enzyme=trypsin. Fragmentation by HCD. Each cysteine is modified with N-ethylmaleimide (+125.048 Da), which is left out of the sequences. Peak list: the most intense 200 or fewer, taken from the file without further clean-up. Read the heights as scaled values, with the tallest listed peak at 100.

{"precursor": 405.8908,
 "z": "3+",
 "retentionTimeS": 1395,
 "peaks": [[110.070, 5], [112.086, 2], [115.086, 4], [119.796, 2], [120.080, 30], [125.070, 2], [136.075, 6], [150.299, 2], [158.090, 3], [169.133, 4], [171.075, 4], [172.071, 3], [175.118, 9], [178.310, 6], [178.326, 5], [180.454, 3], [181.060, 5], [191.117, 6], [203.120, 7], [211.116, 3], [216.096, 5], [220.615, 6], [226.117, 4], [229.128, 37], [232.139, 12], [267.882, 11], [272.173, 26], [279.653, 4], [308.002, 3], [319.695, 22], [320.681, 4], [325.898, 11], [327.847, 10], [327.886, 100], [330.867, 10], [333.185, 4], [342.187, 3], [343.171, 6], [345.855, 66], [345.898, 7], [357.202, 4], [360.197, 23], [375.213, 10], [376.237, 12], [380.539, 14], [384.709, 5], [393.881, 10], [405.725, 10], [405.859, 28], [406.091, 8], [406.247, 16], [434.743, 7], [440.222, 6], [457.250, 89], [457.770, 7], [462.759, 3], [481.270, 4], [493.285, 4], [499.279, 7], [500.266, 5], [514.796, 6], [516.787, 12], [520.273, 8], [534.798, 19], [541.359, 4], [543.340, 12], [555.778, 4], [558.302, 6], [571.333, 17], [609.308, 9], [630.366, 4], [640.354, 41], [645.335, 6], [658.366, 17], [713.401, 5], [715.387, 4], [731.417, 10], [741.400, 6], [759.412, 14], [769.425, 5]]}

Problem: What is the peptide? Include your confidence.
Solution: FARPVSTPQGR
Confidence: almost certain

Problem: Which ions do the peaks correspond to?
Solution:
m/z 175.118: y1
m/z 232.139: y2
m/z 360.197: y3
m/z 457.250: y4
m/z 229.128: y4^2
m/z 558.302: y5
m/z 279.653: y5^2
m/z 645.335: y6
m/z 499.279: y9^2
m/z 534.798: y10^2
m/z 375.213: b3
m/z 571.333: b5
m/z 658.366: b6
m/z 759.412: b7
m/z 158.090: y1-NH3
m/z 342.187: y3-H2O
m/z 343.171: y3-NH3
m/z 440.222: y4-NH3
m/z 220.615: y4-NH3^2
m/z 357.202: b3-H2O
m/z 640.354: b6-H2O
m/z 320.681: b6-H2O^2
m/z 741.400: b7-H2O
m/z 191.117: a2
m/z 543.340: a5
m/z 630.366: a6
m/z 731.417: a7
m/z 226.117: PQ internal
m/z 112.086: imm(R-NH3)
m/z 120.080: imm(F)

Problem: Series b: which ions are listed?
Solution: b3, b5, b6 and b7.